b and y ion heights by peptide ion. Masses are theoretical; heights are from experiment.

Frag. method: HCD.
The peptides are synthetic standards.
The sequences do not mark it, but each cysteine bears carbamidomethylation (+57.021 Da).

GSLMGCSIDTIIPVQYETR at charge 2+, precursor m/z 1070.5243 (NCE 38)
175.119 140 y1
258.145 70 b3
276.167 220 y2
389.185 90 b4
405.209 50 y3
446.207 10 b5
568.273 70 y4
696.331 80 y5
795.400 10 y6
876.435 40 y15 2+
892.452 999 y7
1005.536 290 y8
1118.620 90 y9
1219.668 180 y10
1334.695 170 y11
1447.779 40 y12
1534.811 50 y13

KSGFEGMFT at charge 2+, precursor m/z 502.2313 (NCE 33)
120.066 999 y1
216.134 40 b2
267.134 390 y2
273.156 20 b3
420.224 80 b4
549.267 70 b5
606.288 280 b6
737.329 789 b7
884.397 220 b8

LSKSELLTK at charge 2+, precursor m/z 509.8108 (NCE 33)
147.113 360 y1
201.123 150 b2
248.160 410 y2
329.218 30 b3
361.245 160 y3
409.753 320 y7 2+
416.250 40 b4
453.269 490 y8 2+
474.329 140 y4
545.293 120 b5
603.371 120 y5
658.377 230 b6
690.403 999 y6
771.461 50 b7
818.498 320 y7
872.509 30 b8
905.530 430 y8

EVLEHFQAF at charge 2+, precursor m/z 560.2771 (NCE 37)
166.086 999 y1
229.118 130 b2
237.123 220 y2
342.202 20 b3
471.245 20 b4
608.304 130 b5
649.309 60 y5
755.372 220 b6
778.352 20 y6
883.431 70 b7
891.436 120 y7
954.468 20 b8